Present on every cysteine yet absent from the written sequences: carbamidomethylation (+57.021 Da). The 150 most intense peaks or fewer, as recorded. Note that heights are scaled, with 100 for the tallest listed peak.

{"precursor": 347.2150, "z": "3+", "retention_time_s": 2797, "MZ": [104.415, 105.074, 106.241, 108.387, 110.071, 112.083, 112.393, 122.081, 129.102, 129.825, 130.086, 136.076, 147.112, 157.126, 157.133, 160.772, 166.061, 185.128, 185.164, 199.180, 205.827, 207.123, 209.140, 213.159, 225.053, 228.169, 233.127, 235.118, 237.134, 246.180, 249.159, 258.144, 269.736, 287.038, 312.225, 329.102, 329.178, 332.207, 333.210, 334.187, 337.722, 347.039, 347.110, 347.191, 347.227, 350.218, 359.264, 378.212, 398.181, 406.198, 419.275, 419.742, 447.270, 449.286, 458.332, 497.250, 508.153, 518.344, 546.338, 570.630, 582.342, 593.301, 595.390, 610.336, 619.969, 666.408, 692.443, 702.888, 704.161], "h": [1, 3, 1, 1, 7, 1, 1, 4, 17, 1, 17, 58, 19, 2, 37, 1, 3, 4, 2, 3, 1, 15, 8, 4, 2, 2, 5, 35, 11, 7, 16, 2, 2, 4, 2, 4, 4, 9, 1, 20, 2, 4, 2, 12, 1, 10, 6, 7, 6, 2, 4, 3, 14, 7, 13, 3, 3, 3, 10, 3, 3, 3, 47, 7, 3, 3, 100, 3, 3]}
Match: ALYPHVLVK, 0.99
Chemical formula: C51H82N12O11; Calculated monoisotopic mass: 1038.6226 Da; Error: +0.5 ppm; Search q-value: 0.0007; Source protein: Heterogeneous nuclear ribonucleoprotein U-like protein 1 (HNRNPUL1, Q9BUJ2); Location: 367-375; Precursor neutral mass: 1038.623 Da
Fragment matches:
| m/z | ion |
|---|---|
| 110.07 | imm(H) |
| 129.10 | y1-H2O |
| 130.09 | y1-NH3 |
| 136.08 | imm(Y) |
| 147.11 | y1 |
| 157.13 | a2 |
| 185.13 | b2 |
| 185.16 | VL-CO internal |
| 207.12 | PH-CO internal |
| 209.14 | HV-CO internal |
| 213.16 | VL internal |
| 228.17 | y2-H2O |
| 235.12 | PH internal |
| 237.13 | HV internal |
| 246.18 | y2 |
| 312.23 | VLV internal |
| 334.19 | PHV internal |
| 350.22 | HVL internal |
| 359.26 | y3 |
| 398.18 | YPH internal |
| 419.74 | y7-NH3^2 |
| 447.27 | PHVL internal |
| 449.29 | HVLV internal |
| 458.33 | y4 |
| 497.25 | YPHV internal |
| 546.34 | PHVLV internal |
| 595.39 | y5 |
| 692.44 | y6 |

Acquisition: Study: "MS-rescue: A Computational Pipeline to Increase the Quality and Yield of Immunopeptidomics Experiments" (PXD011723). The analysed material came from Homo sapiens. These peptides were analyzed without prior protease digestion. Recorded on Orbitrap Fusion Lumos.